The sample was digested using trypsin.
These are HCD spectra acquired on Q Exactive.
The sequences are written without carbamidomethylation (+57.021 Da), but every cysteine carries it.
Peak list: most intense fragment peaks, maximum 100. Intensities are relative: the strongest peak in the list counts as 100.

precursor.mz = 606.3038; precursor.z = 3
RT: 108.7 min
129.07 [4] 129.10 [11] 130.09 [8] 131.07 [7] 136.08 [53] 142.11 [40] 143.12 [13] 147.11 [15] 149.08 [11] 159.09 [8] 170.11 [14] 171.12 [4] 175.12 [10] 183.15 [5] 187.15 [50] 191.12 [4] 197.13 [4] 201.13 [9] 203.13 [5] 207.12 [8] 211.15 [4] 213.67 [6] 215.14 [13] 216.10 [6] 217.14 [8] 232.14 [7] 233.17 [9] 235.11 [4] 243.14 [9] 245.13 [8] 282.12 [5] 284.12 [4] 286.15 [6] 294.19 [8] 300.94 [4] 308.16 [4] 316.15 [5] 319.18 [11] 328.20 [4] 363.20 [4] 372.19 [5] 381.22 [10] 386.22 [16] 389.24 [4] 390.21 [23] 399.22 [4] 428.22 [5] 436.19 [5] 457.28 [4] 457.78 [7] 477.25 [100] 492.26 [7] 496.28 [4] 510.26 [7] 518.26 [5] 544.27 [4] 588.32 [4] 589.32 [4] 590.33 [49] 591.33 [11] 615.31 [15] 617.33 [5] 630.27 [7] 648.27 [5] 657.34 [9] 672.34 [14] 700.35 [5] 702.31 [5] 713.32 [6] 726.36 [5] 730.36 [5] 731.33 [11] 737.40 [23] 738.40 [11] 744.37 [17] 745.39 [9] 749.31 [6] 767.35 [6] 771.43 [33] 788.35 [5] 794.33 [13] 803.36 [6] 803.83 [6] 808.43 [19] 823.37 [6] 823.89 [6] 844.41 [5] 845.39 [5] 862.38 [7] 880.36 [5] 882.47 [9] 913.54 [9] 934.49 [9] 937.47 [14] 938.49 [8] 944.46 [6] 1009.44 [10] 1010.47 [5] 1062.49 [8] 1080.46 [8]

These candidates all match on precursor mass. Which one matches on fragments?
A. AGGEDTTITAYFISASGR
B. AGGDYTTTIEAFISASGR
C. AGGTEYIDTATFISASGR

Which one? B, AGGDYTTTIEAFISASGR.

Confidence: high
Peak assignments:
129.07 → b2
136.08 → Y immonium
175.12 → y1
216.10 → ASG internal
232.14 → y2
319.18 → y3
372.19 → y4-H2O
390.21 → y4
477.25 → y5
590.33 → y6
648.27 → b7-H2O
737.40 → y7
749.31 → b8-H2O
808.43 → y8
937.47 → y9
1009.44 → b10
1062.49 → b11-H2O